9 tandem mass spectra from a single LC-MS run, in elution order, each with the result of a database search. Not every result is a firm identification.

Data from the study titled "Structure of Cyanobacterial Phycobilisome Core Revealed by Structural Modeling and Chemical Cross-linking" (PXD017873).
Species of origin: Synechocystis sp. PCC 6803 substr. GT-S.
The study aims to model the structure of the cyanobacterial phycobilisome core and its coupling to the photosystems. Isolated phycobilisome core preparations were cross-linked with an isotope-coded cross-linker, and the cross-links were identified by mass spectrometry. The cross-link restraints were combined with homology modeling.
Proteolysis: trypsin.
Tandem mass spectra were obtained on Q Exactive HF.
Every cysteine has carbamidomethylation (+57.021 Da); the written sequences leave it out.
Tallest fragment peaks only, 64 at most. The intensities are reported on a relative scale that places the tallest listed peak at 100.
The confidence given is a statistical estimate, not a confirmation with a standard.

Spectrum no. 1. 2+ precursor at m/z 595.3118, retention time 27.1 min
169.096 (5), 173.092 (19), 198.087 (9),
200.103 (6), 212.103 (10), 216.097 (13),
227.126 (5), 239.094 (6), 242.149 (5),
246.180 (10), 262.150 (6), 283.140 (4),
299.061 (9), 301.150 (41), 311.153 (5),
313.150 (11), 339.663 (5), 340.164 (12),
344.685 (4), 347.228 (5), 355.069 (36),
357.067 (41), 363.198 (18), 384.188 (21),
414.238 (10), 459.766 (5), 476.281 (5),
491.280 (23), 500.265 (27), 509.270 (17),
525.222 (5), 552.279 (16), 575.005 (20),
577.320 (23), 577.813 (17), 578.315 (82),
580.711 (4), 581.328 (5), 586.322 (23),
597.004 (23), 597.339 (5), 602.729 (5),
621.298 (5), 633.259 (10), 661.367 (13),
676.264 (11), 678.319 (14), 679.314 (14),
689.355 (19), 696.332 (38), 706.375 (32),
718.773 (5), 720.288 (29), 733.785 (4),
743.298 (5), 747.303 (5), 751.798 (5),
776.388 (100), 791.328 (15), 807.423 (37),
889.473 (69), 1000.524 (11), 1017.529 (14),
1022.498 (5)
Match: TAQLN[Deamidated]GQITSR
Assignment confidence: 99%
PTMs: deamidation on N5; From protein: Slr2144 protein (slr2144, P73681); Species: Synechocystis sp.; Observed mass: 1188.609 Da; Order not shown by the fragments: T1-A2, G6-Q7, S10-R11
Fragment assignments: y7 776.388, y8 889.473, b3 301.150, b7-H2O 696.332, y9-H2O^2 500.265, b2 173.092, y3 363.198, y9^2 509.270, y9 1017.529, y6 661.367, b4 414.238, y2 262.150, y4 476.281, b3-H2O 283.140

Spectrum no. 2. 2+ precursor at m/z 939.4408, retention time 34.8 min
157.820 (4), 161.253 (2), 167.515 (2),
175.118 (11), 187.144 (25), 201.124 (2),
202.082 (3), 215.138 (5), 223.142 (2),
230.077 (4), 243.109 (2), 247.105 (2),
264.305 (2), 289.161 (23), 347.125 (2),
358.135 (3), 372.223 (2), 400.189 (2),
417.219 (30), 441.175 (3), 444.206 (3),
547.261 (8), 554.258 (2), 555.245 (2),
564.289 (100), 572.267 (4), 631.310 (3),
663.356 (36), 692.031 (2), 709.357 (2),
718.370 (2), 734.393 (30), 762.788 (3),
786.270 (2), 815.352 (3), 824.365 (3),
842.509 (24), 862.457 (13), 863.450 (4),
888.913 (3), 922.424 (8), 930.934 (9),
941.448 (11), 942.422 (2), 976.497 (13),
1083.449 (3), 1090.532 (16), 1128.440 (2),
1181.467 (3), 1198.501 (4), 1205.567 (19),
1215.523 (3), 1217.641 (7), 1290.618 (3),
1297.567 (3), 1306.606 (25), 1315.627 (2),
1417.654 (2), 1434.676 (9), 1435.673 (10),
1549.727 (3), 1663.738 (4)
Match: TLN[Deamidated]NQTDNNQAVFQNR
Assignment confidence: 60%
Runners-up: TLNN[Deamidated]QTDNNQAVFQNR [40%]
From protein: Slr1841 protein (slr1841, P73409); Species: Synechocystis sp.; Observed mass: 1876.867 Da
Fragment assignments (first sequence): y4 564.289, y5 663.356, y3 417.219, y6 734.393, a2 187.144, y11 1306.606, y2 289.161, y10 1205.567, y9 1090.532, y8 976.497, y7 862.457, y1 175.118, y12 13C 1435.673, y12 1434.676, prec-NH3^2 930.934, y4-NH3 547.261, b2 215.138, y14 1663.738, b5 572.267, b11-NH3 1198.501, int N[Deamidated]N 230.077, b4 444.206, int N[Deamidated]N-CO 202.082, b12-NH3 1297.567, y15^2 888.913, int N[Deamidated]NQ 358.135, b11 1215.523, b5-H2O 554.258, y12-NH3 1417.654, b5-NH3 555.245, y3-NH3 400.189, int NQ 243.109

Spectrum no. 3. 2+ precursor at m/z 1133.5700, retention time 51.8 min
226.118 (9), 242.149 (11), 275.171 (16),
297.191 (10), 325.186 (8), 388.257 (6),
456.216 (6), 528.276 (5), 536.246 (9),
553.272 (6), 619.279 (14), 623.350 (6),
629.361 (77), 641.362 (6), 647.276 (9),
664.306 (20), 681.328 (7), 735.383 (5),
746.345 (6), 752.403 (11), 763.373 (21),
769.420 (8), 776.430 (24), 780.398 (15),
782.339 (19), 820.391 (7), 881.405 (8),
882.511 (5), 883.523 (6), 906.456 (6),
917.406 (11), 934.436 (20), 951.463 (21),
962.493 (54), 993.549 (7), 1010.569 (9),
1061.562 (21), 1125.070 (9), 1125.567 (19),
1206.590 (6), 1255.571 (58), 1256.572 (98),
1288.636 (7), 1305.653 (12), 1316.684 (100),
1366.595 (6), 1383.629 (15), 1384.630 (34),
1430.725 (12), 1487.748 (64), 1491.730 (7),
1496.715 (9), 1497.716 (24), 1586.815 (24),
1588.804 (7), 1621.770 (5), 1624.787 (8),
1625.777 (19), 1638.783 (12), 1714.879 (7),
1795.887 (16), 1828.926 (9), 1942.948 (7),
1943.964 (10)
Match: LQTQGLQLQPNYVYSNNER as its M+1 isotope
Assignment confidence: 99%
PTMs: none; From protein: Slr0431 protein (slr0431, Q55113); Species: Synechocystis sp.; Observed mass: 2265.125 Da (M+1 peak); Order not shown by the fragments: L1-Q2, T3-G5, P10-Y12, S15-R19
Fragment assignments: y10 13C 1256.572, y10 1255.571, y11 13C 1384.630, y12 13C 1497.716, y13 13C 1625.777, y6 782.339, y11 1383.629, y5 619.279, b7-NH3 752.403, b2 242.149, b17-H2O 1943.964, y12 1496.715, b9 1010.569, b3-H2O 325.186, y7 881.405, b7 769.420, y13 1624.787, b9-NH3 993.549, b8 13C 883.523, b6 641.362, b6-H2O 623.350, y11-NH3 1366.595, b5 528.276, b8 882.511

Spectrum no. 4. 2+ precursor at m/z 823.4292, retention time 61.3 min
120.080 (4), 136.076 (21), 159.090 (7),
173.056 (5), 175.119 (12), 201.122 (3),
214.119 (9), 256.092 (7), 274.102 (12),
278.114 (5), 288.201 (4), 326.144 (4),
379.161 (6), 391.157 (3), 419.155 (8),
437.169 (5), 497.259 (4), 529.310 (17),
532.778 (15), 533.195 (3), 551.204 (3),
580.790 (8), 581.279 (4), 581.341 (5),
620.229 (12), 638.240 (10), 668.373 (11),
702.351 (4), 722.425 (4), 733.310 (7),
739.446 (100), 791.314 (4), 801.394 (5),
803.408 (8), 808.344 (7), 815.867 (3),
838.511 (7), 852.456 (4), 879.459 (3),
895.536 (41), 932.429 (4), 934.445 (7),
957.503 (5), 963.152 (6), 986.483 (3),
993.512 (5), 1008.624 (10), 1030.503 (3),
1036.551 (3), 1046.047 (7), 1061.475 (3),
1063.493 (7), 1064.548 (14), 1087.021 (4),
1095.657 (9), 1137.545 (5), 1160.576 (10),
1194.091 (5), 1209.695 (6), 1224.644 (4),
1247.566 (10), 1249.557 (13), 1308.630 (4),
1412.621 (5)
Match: [Carbamyl]-ETYNSLGVPIGPTVR
Assignment confidence: 90%
PTMs: carbamylation on the N-terminus; From protein: Allophycocyanin subunit beta-18 (apcF, P74551); Species: Synechocystis sp.; Observed mass: 1644.844 Da; Order not shown by the fragments: P9-I10, G11-V14
Fragment assignments: y7 739.446, y9 895.536, imm. Y 136.076, y5 529.310, y1 175.119, b5-H2O 620.229, b2 274.102, b5 638.240, y10 1008.624, y11 1095.657, b3-H2O 419.155, b6-H2O 733.310, b7 808.344, b2-H2O 256.092, y8 838.511, y12 1209.695, int TYN 379.161, int YN 278.114, b1 173.056, b3 437.169, b7-NH3 791.314, y7-NH3 722.425, b4 551.204, b4-H2O 533.195, int SL 201.122

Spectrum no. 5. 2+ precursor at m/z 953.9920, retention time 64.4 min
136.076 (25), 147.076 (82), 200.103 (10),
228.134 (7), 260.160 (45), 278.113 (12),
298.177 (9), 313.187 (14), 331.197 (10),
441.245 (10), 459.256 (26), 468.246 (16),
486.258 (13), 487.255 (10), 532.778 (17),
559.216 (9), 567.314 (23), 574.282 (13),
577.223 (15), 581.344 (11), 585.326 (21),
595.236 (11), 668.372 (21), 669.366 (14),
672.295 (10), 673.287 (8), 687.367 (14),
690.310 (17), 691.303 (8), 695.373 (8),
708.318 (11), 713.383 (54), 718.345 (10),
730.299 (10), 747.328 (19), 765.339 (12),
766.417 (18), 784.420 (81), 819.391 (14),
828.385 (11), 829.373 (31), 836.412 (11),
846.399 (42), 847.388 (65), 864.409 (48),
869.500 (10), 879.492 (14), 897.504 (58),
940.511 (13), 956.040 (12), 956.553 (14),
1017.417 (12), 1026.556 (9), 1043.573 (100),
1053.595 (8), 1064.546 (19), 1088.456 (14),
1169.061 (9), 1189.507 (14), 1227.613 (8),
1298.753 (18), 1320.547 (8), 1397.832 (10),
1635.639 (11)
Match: ETYNSLGVPISSTVQAIQ
Assignment confidence: 90%
PTMs: none; From protein: Allophycocyanin beta chain (apcB, Q01952); Species: Synechocystis sp.; Observed mass: 1905.969 Da; Order not shown by the fragments: E1-S5, P9-V14
Fragment assignments: y10 1043.573, y1 147.076, b8-NH3 847.388, b8 864.409, y2 260.160, b8-H2O 846.399, y4 459.256, imm. Y 136.076, int PISSTV 585.326, b7-H2O 747.328, b6-H2O 690.310, b5-H2O 577.223, y3-H2O 313.187, int PISST 486.258, int YN 278.113, b7 765.339, b5 595.236, b6 708.318, a8 836.412, y3 331.197, y4-H2O 441.245, int QA 200.103, int PIS 298.177, int VQ 228.134

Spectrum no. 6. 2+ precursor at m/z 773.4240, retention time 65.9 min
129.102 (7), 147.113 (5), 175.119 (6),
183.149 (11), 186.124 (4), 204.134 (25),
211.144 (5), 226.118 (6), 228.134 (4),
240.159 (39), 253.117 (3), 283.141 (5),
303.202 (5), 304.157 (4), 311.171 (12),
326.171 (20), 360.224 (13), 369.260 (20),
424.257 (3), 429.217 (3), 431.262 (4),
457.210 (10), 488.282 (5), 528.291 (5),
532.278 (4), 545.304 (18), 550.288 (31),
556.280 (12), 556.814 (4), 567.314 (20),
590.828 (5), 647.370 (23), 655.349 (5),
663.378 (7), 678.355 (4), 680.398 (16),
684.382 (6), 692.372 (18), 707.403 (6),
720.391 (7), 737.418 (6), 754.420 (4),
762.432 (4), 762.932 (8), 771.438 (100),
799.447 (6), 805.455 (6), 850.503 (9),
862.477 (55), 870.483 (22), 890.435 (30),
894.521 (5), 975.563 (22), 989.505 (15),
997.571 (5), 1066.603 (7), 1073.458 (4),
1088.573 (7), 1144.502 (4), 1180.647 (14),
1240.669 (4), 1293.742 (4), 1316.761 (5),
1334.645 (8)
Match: RLVPGFEAPVNLAY
Assignment confidence: 70%
Observed mass: 1544.833 Da
Fragment assignments: b12^2 647.370, b8 870.483, b3 369.260, b11 1180.647, b10 1066.603, b7 799.447, b11^2 590.828, b12 1293.742, y2 253.117

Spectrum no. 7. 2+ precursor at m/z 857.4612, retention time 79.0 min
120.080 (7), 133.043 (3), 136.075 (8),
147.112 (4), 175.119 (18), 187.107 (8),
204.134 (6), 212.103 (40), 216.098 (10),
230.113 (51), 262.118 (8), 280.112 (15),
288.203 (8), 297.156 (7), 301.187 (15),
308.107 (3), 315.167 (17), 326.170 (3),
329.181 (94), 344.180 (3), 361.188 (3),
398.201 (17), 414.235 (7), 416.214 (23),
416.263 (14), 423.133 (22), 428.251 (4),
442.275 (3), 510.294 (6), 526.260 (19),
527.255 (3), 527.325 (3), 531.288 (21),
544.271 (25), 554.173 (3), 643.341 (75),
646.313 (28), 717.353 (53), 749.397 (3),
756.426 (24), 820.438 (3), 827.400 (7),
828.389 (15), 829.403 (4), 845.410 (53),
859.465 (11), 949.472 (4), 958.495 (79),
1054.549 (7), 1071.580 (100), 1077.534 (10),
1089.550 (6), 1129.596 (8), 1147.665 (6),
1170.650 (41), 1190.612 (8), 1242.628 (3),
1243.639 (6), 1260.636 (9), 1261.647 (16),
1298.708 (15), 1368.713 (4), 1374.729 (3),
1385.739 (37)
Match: [Carbamyl]-SVVSQVILQADDQLR
Assignment confidence: 90%
PTMs: carbamylation on the N-terminus; From protein: Allophycocyanin subunit alpha-B (apcD, P72870); Species: Synechocystis sp.; Observed mass: 1712.908 Da; Order not shown by the fragments: S1-V2
Fragment assignments: y9 1071.580, b3 329.181, y8 958.495, b6 643.341, y7 845.410, y6 717.353, b2 230.113, y10 1170.650, b2-H2O 212.103, y12 1385.739, y5 646.313, b5 544.271, b7 756.426, b4 416.214, y4 531.288, b5-H2O 526.260, y1 175.119, int VSQ 315.167, b4-H2O 398.201, y11 1298.708, y7-NH3 828.389, a3 301.187, y3 416.263, int SQ 216.098, y2 288.203, int VS 187.107, int VVSQ 414.235, y9-NH3 1054.549, int VSQ-H2O 297.156, y7-H2O 827.400, y12-NH3 1368.713, int SQVI 428.251

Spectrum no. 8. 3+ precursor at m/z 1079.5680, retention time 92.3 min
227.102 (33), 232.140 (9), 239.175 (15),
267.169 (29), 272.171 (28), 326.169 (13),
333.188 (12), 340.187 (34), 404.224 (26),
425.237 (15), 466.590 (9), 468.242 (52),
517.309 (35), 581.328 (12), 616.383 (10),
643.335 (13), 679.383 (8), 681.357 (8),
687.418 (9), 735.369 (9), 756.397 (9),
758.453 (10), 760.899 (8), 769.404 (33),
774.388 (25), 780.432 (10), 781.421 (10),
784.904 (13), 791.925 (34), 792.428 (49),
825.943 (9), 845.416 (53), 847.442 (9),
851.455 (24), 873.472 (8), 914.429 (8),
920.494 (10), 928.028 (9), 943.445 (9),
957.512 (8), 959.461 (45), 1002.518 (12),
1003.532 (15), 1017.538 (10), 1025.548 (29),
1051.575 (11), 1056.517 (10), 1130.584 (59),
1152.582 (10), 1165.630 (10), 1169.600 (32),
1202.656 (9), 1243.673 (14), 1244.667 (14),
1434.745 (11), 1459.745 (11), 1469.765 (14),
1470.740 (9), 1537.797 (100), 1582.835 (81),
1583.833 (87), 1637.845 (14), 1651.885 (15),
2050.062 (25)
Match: DPIVFAMANPIP[Oxidation]EIQPELIQEDAAVIATGR as its M+2 isotope
Assignment confidence: 85%
Runners-up: DPIVFAMANP[Oxidation]IPEIQPELIQEDAAVIATGR as its M+2 isotope [10%]
PTMs: oxidation on P12; From protein: Malic enzyme (me, P72661); Species: Synechocystis sp.; Observed mass: 3235.682 Da (M+2 peak); Order not shown by the fragments: D1-I3, F5-A6, P12-Q15, P16-L18, G29-R30
Fragment assignments (first sequence): y15 13C 1583.833, y15 1582.835, y11 1130.584, b8 845.416, int EIQP 468.242, y15^2 13C 792.428, b9 959.461, y5 517.309, y15^2 791.925, int PEL 340.187, b11 1169.600, y4 404.224, b7 774.388, b4 425.237, y12 13C 1244.667, y12 1243.673, b6 643.335, b3 326.169, y10 1002.518, int PELIQ 581.328, y3 333.188, y6 616.383, b10 1056.517, y8 758.453, b11-NH3 1152.582, y2 232.140, y16-NH3^2 847.442, y7 687.418, y9 873.472

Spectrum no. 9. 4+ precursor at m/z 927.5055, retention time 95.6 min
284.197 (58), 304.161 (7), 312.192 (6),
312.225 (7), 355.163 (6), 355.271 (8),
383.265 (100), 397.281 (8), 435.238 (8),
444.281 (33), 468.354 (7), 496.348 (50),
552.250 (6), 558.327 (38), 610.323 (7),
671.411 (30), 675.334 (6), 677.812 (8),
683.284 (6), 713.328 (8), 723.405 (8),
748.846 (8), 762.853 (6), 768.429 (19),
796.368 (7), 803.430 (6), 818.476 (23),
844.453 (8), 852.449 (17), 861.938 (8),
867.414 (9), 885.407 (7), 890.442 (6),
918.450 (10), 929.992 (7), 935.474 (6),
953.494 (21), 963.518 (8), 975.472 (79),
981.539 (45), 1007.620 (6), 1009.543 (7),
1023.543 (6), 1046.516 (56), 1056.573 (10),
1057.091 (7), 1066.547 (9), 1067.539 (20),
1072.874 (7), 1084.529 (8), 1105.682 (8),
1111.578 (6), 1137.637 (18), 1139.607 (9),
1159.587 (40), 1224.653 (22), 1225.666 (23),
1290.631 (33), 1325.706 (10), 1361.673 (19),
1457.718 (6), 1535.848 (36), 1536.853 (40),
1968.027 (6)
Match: ALVVIPAGEVGVIETM[Oxidation]GTVDTTPLTSGVYFLNPLSK as its M+2 isotope
Assignment confidence: 85%
PTMs: oxidation on M16; From protein: Slr1768 protein (slr1768, P73049); Species: Synechocystis sp.; Observed mass: 3705.993 Da (M+2 peak); Order not shown by the fragments: A1-V3, P6-D20, P23-L24, G27-V28, P33-K36
Fragment assignments: b4 383.265, b3 284.197, b5 496.348, y8 981.539, y14 13C 1536.853, y5 558.327, y14 1535.848, y4 444.281, y6 671.411, y7 818.476, y11 13C 1225.666, y11 1224.653, y14^2 768.429, y10 1137.637, y12 1325.706, y8-H2O 963.518, a4 355.271, a5 468.354, int LVV 312.225, b20 1968.027, int PAGE 355.163, int TPL 312.192